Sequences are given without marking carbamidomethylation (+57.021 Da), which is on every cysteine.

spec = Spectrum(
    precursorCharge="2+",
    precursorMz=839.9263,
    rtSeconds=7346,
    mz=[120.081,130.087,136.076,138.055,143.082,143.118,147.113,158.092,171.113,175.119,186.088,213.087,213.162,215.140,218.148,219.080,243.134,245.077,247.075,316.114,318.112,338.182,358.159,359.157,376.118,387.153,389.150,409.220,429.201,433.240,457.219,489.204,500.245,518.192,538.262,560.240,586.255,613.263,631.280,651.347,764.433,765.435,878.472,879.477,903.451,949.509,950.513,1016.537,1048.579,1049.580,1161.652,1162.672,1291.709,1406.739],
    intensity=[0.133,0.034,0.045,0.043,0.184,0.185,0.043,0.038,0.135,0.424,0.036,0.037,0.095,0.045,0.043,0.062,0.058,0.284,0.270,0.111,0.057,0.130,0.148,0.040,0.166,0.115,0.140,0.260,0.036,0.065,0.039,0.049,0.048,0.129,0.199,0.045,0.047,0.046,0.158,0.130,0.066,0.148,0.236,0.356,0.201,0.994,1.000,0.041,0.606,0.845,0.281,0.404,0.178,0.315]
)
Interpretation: AAMDELVANLIEAYR [high]
Modifications: none | Calculated monoisotopic mass: 1677.8396 Da | Mass error: -0.9 ppm | Bond coverage: 12 of 14 | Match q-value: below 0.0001 | Precursor neutral mass: 1677.838 Da | Order taken from the database: M3-D4
Identified fragments:
y(1): 175.119
y(2): 338.182
y(3): 409.220
y(4): 538.262
y(5): 651.347
y(6): 764.433
y(7): 878.472
y(8): 949.509
y(9): 1048.579
y(10): 1161.652
b(2): 143.082
b(4): 389.150
b(5): 518.192
b(6): 631.280
y(1)-NH3: 158.092
b(6)-H2O: 613.263
internal VA-CO: 143.118
internal VA: 171.113
internal AN: 186.088
internal LV: 213.162
internal EL-CO: 215.140
internal MD-CO: 219.080
internal EL: 243.134
internal DE: 245.077
internal MD: 247.075
internal AMD: 318.112
internal DEL: 358.159
internal MDE: 376.118
internal MDEL: 489.204
Y immonium: 136.076
y(8) 13C: 950.513

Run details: Origin (species): Microbacterium sp. Experimental condition: strain: HG3. The proteins were cleaved with trypsin. MS/MS acquired on Q Exactive HF.